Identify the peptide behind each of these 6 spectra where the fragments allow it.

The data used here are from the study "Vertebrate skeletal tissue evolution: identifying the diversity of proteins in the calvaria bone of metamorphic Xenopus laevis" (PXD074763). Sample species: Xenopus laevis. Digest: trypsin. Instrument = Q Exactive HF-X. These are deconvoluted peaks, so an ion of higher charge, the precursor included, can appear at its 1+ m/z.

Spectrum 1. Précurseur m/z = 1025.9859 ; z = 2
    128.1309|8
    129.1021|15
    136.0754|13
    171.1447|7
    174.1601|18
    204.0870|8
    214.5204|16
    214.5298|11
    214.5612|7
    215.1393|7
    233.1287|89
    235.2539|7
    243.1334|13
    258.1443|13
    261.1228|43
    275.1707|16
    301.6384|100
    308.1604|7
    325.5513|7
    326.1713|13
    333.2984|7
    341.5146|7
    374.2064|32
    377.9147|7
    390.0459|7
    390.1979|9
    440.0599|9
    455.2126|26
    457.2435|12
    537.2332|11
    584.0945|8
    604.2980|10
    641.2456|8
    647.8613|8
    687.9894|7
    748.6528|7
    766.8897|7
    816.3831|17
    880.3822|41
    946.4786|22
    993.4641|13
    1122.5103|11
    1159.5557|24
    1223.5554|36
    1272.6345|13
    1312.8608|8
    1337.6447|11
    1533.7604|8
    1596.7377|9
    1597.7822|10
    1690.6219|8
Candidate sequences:
1. [Gln->pyro-Glu]-QTLEPYLTEISQQM[Oxidation]DQK [high]
Monoisotopic mass: 2049.9565 Da; Explained intensity: 41%
Ion assignments:
    128.1309|8 [n/a]
    129.1021|15 [y1-H2O]
    136.0754|13 [immonium Y]
    171.1447|7 [n/a]
    174.1601|18 [n/a]
    204.0870|8 [n/a]
    214.5204|16 [n/a]
    214.5298|11 [n/a]
    214.5612|7 [n/a]
    215.1393|7 [n/a]
    233.1287|89 [n/a]
    235.2539|7 [n/a]
    243.1334|13 [n/a]
    258.1443|13 [y2-NH3]
    261.1228|43 [n/a]
    275.1707|16 [y2]
    301.6384|100 [n/a]
    308.1604|7 [b3-H2O]
    325.5513|7 [n/a]
    326.1713|13 [b3]
    333.2984|7 [n/a]
    341.5146|7 [n/a]
    374.2064|32 [int(PYL)]
    377.9147|7 [n/a]
    390.0459|7 [n/a]
    390.1979|9 [y3]
    440.0599|9 [n/a]
    455.2126|26 [b4]
    457.2435|12 [int(ISQQ)]
    537.2332|11 [y4]
    584.0945|8 [n/a]
    604.2980|10 [int(PYLTE)]
    641.2456|8 [n/a]
    647.8613|8 [n/a]
    687.9894|7 [n/a]
    748.6528|7 [n/a]
    766.8897|7 [n/a]
    816.3831|17 [y7-CH4SO]
    880.3822|41 [y7]
    946.4786|22 [n/a]
    993.4641|13 [y8]
    1122.5103|11 [y9]
    1159.5557|24 [y10-CH4SO]
    1223.5554|36 [y10]
    1272.6345|13 [y11-CH4SO]
    1312.8608|8 [n/a]
    1337.6447|11 [n/a]
    1533.7604|8 [n/a]
    1596.7377|9 [n/a]
    1597.7822|10 [b14-CH4SO]
    1690.6219|8 [n/a]

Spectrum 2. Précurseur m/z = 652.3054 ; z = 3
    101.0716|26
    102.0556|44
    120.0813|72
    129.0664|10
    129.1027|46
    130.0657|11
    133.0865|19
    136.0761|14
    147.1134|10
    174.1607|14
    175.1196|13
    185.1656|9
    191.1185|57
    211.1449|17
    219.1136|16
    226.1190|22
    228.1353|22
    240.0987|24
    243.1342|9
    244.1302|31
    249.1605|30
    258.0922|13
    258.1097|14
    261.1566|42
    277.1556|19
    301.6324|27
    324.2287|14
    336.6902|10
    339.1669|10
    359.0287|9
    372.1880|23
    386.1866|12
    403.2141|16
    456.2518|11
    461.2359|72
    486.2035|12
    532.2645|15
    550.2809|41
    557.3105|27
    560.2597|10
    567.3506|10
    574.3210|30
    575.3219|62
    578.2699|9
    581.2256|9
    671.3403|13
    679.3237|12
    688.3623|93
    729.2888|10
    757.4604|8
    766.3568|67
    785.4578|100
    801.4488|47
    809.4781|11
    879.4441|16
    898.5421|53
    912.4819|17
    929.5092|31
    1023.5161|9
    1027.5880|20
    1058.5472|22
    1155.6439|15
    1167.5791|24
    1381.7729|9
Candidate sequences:
1. YIAPC[Carbamidomethyl]LDNELSEFPMR [fairly high]
Monoisotopic mass: 1953.8965 Da; Explained intensity: 23%
Ion assignments:
    101.0716|26 [n/a]
    102.0556|44 [immonium E]
    120.0813|72 [immonium F]
    129.0664|10 [n/a]
    129.1027|46 [n/a]
    130.0657|11 [n/a]
    133.0865|19 [n/a]
    136.0761|14 [immonium Y]
    147.1134|10 [n/a]
    174.1607|14 [n/a]
    175.1196|13 [y1]
    185.1656|9 [n/a]
    191.1185|57 [n/a]
    211.1449|17 [n/a]
    219.1136|16 [n/a]
    226.1190|22 [n/a]
    228.1353|22 [n/a]
    240.0987|24 [n/a]
    243.1342|9 [n/a]
    244.1302|31 [n/a]
    249.1605|30 [a2]
    258.0922|13 [n/a]
    258.1097|14 [n/a]
    261.1566|42 [n/a]
    277.1556|19 [b2]
    301.6324|27 [n/a]
    324.2287|14 [n/a]
    336.6902|10 [n/a]
    339.1669|10 [n/a]
    359.0287|9 [n/a]
    372.1880|23 [n/a]
    386.1866|12 [y3-NH3]
    403.2141|16 [y3]
    456.2518|11 [n/a]
    461.2359|72 [n/a]
    486.2035|12 [n/a]
    532.2645|15 [n/a]
    550.2809|41 [y4]
    557.3105|27 [n/a]
    560.2597|10 [y14(3+)]
    567.3506|10 [n/a]
    574.3210|30 [n/a]
    575.3219|62 [n/a]
    578.2699|9 [n/a]
    581.2256|9 [n/a]
    671.3403|13 [n/a]
    679.3237|12 [y5]
    688.3623|93 [n/a]
    729.2888|10 [n/a]
    757.4604|8 [n/a]
    766.3568|67 [y6]
    785.4578|100 [n/a]
    801.4488|47 [n/a]
    809.4781|11 [n/a]
    879.4441|16 [y7]
    898.5421|53 [n/a]
    912.4819|17 [n/a]
    929.5092|31 [n/a]
    1023.5161|9 [n/a]
    1027.5880|20 [n/a]
    1058.5472|22 [n/a]
    1155.6439|15 [n/a]
    1167.5791|24 [n/a]
    1381.7729|9 [n/a]

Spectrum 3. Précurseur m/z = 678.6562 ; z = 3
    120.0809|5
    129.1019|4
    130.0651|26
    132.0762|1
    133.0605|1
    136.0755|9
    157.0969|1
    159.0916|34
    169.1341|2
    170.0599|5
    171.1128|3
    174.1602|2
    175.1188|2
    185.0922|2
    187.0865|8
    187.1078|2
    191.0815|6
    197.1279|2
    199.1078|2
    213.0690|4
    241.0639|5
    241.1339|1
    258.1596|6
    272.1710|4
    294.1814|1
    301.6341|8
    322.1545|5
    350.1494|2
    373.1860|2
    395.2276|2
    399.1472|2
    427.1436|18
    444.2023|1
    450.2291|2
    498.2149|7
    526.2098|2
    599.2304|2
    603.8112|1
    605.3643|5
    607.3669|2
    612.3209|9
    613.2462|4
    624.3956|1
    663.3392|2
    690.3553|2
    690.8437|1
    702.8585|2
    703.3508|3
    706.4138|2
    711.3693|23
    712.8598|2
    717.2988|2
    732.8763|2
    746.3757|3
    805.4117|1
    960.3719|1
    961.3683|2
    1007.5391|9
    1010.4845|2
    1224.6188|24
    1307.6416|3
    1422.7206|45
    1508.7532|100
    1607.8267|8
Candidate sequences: none found

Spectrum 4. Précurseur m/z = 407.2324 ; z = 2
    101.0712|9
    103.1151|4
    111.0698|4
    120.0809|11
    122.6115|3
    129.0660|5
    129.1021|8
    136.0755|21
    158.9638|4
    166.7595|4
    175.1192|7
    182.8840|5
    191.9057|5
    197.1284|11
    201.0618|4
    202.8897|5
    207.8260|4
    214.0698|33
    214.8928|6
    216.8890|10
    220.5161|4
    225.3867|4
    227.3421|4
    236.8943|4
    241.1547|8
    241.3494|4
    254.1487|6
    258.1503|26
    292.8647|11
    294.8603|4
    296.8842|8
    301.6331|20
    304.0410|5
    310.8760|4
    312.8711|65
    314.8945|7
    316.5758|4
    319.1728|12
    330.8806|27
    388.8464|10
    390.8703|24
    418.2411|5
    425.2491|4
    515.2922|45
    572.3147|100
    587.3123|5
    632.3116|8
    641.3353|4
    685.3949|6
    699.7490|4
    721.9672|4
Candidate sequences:
1. GAIGPVGSR [fairly high]
Monoisotopic mass: 812.4505 Da; Explained intensity: 36%
Ion assignments:
    101.0712|9 [a2]
    103.1151|4 [n/a]
    111.0698|4 [n/a]
    120.0809|11 [n/a]
    122.6115|3 [n/a]
    129.0660|5 [b2]
    129.1021|8 [n/a]
    136.0755|21 [n/a]
    158.9638|4 [n/a]
    166.7595|4 [n/a]
    175.1192|7 [y1]
    182.8840|5 [n/a]
    191.9057|5 [n/a]
    197.1284|11 [n/a]
    201.0618|4 [n/a]
    202.8897|5 [n/a]
    207.8260|4 [n/a]
    214.0698|33 [n/a]
    214.8928|6 [n/a]
    216.8890|10 [n/a]
    220.5161|4 [n/a]
    225.3867|4 [n/a]
    227.3421|4 [n/a]
    236.8943|4 [n/a]
    241.1547|8 [n/a]
    241.3494|4 [n/a]
    254.1487|6 [int(GPV)]
    258.1503|26 [y5(2+)]
    292.8647|11 [n/a]
    294.8603|4 [n/a]
    296.8842|8 [n/a]
    301.6331|20 [n/a]
    304.0410|5 [n/a]
    310.8760|4 [n/a]
    312.8711|65 [n/a]
    314.8945|7 [n/a]
    316.5758|4 [n/a]
    319.1728|12 [y3]
    330.8806|27 [n/a]
    388.8464|10 [n/a]
    390.8703|24 [n/a]
    418.2411|5 [y4]
    425.2491|4 [n/a]
    515.2922|45 [y5]
    572.3147|100 [y6]
    587.3123|5 [n/a]
    632.3116|8 [n/a]
    641.3353|4 [n/a]
    685.3949|6 [y7]
    699.7490|4 [n/a]
    721.9672|4 [n/a]

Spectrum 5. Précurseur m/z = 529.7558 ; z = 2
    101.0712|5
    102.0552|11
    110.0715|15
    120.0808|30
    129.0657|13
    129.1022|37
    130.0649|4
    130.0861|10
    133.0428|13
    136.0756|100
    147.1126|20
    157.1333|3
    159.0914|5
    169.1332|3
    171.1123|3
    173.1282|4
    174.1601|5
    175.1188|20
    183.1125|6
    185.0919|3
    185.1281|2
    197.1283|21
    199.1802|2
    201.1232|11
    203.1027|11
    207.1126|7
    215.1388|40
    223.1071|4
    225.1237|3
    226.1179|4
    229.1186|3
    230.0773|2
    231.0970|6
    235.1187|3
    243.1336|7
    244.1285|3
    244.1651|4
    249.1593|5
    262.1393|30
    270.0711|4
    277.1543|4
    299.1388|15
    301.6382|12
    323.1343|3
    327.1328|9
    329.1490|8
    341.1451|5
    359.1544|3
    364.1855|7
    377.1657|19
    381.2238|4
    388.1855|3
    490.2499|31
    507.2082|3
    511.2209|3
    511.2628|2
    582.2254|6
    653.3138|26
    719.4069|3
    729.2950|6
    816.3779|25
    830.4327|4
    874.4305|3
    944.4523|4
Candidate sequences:
1. EIYYLDDK [fairly high]
Monoisotopic mass: 1057.4968 Da; Explained intensity: 60%
Ion assignments:
    101.0712|5 [n/a]
    102.0552|11 [a1]
    110.0715|15 [n/a]
    120.0808|30 [n/a]
    129.0657|13 [n/a]
    129.1022|37 [y1-H2O]
    130.0649|4 [n/a]
    130.0861|10 [y1-NH3]
    133.0428|13 [n/a]
    136.0756|100 [immonium Y]
    147.1126|20 [y1]
    157.1333|3 [n/a]
    159.0914|5 [n/a]
    169.1332|3 [n/a]
    171.1123|3 [n/a]
    173.1282|4 [n/a]
    174.1601|5 [n/a]
    175.1188|20 [n/a]
    183.1125|6 [n/a]
    185.0919|3 [n/a]
    185.1281|2 [n/a]
    197.1283|21 [n/a]
    199.1802|2 [n/a]
    201.1232|11 [int(LD-CO)]
    203.1027|11 [n/a]
    207.1126|7 [n/a]
    215.1388|40 [a2]
    223.1071|4 [n/a]
    225.1237|3 [b2-H2O]
    226.1179|4 [n/a]
    229.1186|3 [int(LD)]
    230.0773|2 [n/a]
    231.0970|6 [n/a]
    235.1187|3 [n/a]
    243.1336|7 [b2]
    244.1285|3 [y2-H2O]
    244.1651|4 [n/a]
    249.1593|5 [int(IY-CO)]
    262.1393|30 [y2]
    270.0711|4 [n/a]
    277.1543|4 [int(IY)]
    299.1388|15 [int(YY-CO)]
    301.6382|12 [n/a]
    323.1343|3 [n/a]
    327.1328|9 [int(YY)]
    329.1490|8 [n/a]
    341.1451|5 [n/a]
    359.1544|3 [y3-H2O]
    364.1855|7 [n/a]
    377.1657|19 [y3]
    381.2238|4 [n/a]
    388.1855|3 [b3-H2O]
    490.2499|31 [y4]
    507.2082|3 [int(YLDD)]
    511.2209|3 [n/a]
    511.2628|2 [n/a]
    582.2254|6 [n/a]
    653.3138|26 [y5]
    719.4069|3 [n/a]
    729.2950|6 [n/a]
    816.3779|25 [y6]
    830.4327|4 [n/a]
    874.4305|3 [n/a]
    944.4523|4 [n/a]

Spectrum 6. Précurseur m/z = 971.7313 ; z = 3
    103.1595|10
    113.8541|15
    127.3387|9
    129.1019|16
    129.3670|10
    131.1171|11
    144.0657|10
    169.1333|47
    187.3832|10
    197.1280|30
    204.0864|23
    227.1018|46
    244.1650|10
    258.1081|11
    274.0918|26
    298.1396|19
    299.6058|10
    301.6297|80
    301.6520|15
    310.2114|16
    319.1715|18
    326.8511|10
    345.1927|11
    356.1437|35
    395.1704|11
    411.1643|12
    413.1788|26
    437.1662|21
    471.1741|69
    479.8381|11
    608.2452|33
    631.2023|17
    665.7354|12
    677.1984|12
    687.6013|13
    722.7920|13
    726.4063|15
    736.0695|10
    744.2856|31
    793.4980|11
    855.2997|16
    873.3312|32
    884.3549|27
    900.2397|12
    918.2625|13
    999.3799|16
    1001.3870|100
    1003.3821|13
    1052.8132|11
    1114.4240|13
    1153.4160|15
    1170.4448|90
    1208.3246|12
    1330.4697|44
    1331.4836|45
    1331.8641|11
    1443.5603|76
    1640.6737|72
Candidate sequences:
1. C[Carbamidomethyl]IPEEDC[Carbamidomethyl]LEQPVLC[Carbamidomethyl]GNDFEC[Carbamidomethyl]ESGR [fairly high]
Monoisotopic mass: 2912.1721 Da; Explained intensity: 38%
Ion assignments:
    103.1595|10 [n/a]
    113.8541|15 [n/a]
    127.3387|9 [n/a]
    129.1019|16 [n/a]
    129.3670|10 [n/a]
    131.1171|11 [n/a]
    144.0657|10 [n/a]
    169.1333|47 [n/a]
    187.3832|10 [n/a]
    197.1280|30 [n/a]
    204.0864|23 [n/a]
    227.1018|46 [n/a]
    244.1650|10 [n/a]
    258.1081|11 [n/a]
    274.0918|26 [n/a]
    298.1396|19 [n/a]
    299.6058|10 [n/a]
    301.6297|80 [n/a]
    301.6520|15 [n/a]
    310.2114|16 [int(PVL)]
    319.1715|18 [y3]
    326.8511|10 [n/a]
    345.1927|11 [n/a]
    356.1437|35 [int(PEE)]
    395.1704|11 [n/a]
    411.1643|12 [n/a]
    413.1788|26 [n/a]
    437.1662|21 [n/a]
    471.1741|69 [int(PEED)]
    479.8381|11 [n/a]
    608.2452|33 [y5]
    631.2023|17 [int(PEEDC[Carbamidomethyl])]
    665.7354|12 [y11(2+)]
    677.1984|12 [n/a]
    687.6013|13 [n/a]
    722.7920|13 [n/a]
    726.4063|15 [n/a]
    736.0695|10 [n/a]
    744.2856|31 [b6]
    793.4980|11 [n/a]
    855.2997|16 [n/a]
    873.3312|32 [n/a]
    884.3549|27 [y7]
    900.2397|12 [n/a]
    918.2625|13 [n/a]
    999.3799|16 [y8]
    1001.3870|100 [n/a]
    1003.3821|13 [n/a]
    1052.8132|11 [n/a]
    1114.4240|13 [n/a]
    1153.4160|15 [y10-NH3]
    1170.4448|90 [y10]
    1208.3246|12 [n/a]
    1330.4697|44 [y11]
    1331.4836|45 [y11 M+1]
    1331.8641|11 [n/a]
    1443.5603|76 [y12]
    1640.6737|72 [n/a]